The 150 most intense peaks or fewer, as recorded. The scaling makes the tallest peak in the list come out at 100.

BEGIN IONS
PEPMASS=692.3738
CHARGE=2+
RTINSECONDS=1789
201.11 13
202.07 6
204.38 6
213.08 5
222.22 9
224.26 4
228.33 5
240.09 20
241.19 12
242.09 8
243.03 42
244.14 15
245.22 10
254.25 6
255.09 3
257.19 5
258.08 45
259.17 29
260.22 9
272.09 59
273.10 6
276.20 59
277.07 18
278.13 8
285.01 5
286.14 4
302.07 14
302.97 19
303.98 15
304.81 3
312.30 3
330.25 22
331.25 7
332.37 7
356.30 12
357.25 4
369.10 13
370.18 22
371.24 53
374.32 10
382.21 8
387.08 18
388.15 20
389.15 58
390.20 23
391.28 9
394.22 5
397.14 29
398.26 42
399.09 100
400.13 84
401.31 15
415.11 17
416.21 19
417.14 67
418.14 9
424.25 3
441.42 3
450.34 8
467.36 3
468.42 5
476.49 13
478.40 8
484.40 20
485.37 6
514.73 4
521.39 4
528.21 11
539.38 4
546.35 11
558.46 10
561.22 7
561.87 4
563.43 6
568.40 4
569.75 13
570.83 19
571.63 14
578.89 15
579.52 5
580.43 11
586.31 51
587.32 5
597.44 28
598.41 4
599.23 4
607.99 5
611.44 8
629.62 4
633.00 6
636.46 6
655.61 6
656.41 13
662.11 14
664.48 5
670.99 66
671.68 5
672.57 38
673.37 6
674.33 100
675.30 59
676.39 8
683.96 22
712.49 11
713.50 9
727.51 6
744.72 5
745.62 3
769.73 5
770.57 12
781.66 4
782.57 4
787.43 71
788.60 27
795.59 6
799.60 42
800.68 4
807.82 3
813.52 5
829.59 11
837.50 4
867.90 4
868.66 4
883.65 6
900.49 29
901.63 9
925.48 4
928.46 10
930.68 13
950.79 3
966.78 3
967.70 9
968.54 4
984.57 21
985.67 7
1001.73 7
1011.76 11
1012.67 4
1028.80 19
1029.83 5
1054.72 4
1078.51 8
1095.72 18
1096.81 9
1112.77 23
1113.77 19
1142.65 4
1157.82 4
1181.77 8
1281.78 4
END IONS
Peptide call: INQQLDTK(+43.01)QPR
Probability correct: 90%
Molecular formula: C57H98N20O20
Calculated mass: 1382.7266 Da
Precursor error: +4.6 ppm
Share of listed intensity explained: 18%
Backbone bonds with an ion: 8 of 10
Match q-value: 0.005
Precursor neutral mass: 1382.733 Da
Residues the ladder does not order: I1-N2, P10-R11
Identified fragments: 254.25 -> y2-H2O, 272.09 -> y2, 356.30 -> b3, 357.25 -> b3 M+1, 382.21 -> y3-H2O, 467.36 -> b4-NH3, 484.40 -> b4, 485.37 -> b4 M+1, 578.89 -> y9++, 597.44 -> b5, 598.41 -> b5 M+1, 672.57 -> y5, 712.49 -> b6, 787.43 -> y6, 788.60 -> y6 M+1, 813.52 -> b7, 900.49 -> y7, 901.63 -> y7 M+1, 984.57 -> b8, 985.67 -> b8 M+1, 1112.77 -> b9, 1113.77 -> b9 M+1

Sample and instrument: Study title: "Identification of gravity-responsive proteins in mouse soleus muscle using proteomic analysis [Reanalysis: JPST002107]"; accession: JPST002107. Sample from Mus musculus. The peptides result from digestion with trypsin. How were the spectra acquired? On LTQ Orbitrap Elite, using CID. Fragments were measured at unit resolution, so match them within 0.5 m/z.